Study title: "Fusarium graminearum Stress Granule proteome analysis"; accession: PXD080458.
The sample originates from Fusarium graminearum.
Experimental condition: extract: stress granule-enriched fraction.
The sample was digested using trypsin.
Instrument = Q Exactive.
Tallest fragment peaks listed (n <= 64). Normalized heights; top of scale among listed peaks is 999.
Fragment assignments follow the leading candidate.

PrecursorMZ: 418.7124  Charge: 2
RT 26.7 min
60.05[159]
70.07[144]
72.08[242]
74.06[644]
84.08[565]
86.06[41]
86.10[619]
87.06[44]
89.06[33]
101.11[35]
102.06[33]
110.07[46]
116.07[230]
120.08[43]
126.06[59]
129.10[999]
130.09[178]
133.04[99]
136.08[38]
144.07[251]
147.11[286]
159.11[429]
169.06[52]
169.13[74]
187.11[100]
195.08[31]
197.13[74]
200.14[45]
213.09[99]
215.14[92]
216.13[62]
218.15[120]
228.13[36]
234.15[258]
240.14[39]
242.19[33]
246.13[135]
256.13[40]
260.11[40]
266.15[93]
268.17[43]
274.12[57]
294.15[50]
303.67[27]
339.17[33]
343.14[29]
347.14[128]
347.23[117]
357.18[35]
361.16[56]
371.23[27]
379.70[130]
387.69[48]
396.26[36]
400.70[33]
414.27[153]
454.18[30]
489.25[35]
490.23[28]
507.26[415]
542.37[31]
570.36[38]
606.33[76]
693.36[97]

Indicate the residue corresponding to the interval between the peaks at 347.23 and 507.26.
The separation is 160.03, consistent with cysteine (C) with carbamidomethylation at residue mass 160.03.

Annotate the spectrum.
147.11 y1 +K, 234.15 y2 +S, 347.23 y3 +L, 507.26 y4 +C(cam), 606.33 y5 +V, 303.67 y5^2, 693.36 y6 +S, 144.07 b1 +(ac)-T, 129.10 y1-H2O, 130.09 y1-NH3, 216.13 y2-H2O, 489.25 y4-H2O, 490.23 y4-NH3, 213.09 b2-H2O, 116.07 a1, 343.14 C(cam)LS-H2O internal, 347.14 SVC(cam) internal, 361.16 C(cam)LS internal, 60.05 imm(S), 72.08 imm(V), 74.06 imm(T), 84.08 imm(K-NH3), 86.10 imm(L/I), 101.11 imm(K), 133.04 imm(C(cam))

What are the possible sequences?
(ac)-TSVC(cam)LSK
Match confidence: secure